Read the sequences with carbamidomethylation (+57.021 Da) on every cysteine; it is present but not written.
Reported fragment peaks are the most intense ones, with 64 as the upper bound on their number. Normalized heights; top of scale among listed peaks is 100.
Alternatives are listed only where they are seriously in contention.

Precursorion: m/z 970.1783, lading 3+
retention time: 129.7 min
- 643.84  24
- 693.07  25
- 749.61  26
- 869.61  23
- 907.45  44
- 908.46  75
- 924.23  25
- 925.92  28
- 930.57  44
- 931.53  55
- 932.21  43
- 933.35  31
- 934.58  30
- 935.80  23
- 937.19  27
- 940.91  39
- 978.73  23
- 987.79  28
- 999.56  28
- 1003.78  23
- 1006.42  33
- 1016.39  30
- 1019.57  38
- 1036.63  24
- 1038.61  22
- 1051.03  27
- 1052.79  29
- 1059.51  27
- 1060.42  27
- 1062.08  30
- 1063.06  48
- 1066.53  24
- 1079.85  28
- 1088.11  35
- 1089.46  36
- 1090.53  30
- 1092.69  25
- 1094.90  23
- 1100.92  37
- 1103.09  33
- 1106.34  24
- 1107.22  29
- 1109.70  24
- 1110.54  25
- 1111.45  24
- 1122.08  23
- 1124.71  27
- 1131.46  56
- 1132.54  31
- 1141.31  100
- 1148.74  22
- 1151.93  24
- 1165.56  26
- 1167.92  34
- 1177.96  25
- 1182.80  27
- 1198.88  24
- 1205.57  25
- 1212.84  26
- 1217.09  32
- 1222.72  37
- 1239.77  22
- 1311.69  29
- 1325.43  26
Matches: {"DAPFN(deam)SAVEKLLVIVYEGTEKSEKAVA": 0.70}
Observed mass: 2907.513 Da
Ion assignments: 1019.57 -> y10 | 1148.74 -> y11 | 1311.69 -> y12 | 1103.09 -> y20 2+ | 1239.77 -> y23 2+ | 908.46 -> y25 3+ | 643.84 -> b12 2+ | 1089.46 -> b20 2+ | 1325.43 -> b24 2+ | 932.21 -> b9 or y26 3+

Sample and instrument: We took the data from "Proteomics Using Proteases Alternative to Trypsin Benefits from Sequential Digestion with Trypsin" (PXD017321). Sample from Schizosaccharomyces pombe OY26. Instrument: LTQ Orbitrap Elite (fragmentation by CID). Fragment masses are of low resolution, good to about 0.5 m/z.